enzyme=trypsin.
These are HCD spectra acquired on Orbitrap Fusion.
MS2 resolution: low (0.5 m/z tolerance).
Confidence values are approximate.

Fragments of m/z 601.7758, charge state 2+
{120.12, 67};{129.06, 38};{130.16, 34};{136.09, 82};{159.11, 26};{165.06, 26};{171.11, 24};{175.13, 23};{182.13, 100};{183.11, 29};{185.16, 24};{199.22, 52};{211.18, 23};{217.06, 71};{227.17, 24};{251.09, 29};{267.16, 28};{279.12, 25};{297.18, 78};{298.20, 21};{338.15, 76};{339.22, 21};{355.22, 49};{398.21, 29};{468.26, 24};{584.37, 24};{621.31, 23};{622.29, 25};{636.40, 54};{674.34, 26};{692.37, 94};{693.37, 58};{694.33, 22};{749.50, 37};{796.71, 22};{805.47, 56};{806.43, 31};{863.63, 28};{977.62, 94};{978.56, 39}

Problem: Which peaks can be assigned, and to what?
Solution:
182.13  y1
692.37  b6
136.09  Y immonium
297.18  y2
338.15  b3
805.47  b7
806.43  b7 isotope
398.21  y3
267.16  b2
165.06  y1-NH3
159.11  W immonium
674.34  b6-H2O
279.12  y2-H2O
621.31  b5

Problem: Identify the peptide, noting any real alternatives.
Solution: EHAPWALTDY [confident, 99%]